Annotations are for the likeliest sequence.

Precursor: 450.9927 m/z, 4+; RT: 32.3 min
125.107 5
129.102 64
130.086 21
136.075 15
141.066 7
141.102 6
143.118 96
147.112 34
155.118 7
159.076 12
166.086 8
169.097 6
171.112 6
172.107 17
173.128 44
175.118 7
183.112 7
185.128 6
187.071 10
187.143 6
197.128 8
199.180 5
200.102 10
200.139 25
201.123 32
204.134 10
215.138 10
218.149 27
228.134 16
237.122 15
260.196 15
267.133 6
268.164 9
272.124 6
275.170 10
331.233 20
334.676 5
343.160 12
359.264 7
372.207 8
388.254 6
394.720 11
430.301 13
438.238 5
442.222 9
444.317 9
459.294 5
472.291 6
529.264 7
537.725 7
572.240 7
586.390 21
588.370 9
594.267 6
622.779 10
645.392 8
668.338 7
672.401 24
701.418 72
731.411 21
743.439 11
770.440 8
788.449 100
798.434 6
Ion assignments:
- y1 +K, 147.112
- y2 +A, 218.149
- y3 +I, 331.233
- y4 +I, 444.317
- b1 +[Carbamidomethyl]-L, 171.112
- b2 +G, 228.134
- b10^2, 622.779
- y1-18, 129.102
- y1-17, 130.086
- y2-17, 201.123
- a1, 143.118
- a2, 200.139
- imm(Y), 136.075
Assignment: [Carbamidomethyl]-LGETYKDHENIIIAK
Estimated confidence: very likely, 85%
Competing matches: another sequence or form (long shot, 15%)
Elemental formula: C80H129N21O26; Calculated monoisotopic mass: 1799.9418 Da; Intensity explained: 36%; Cleavages seen: 7 of 14; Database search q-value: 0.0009; Neutral mass: 1799.942 Da; Stretches of unproven order: E3-N10

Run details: Sample details: material: liver. The digesting enzyme was trypsin. The experiment used HCD for fragmentation.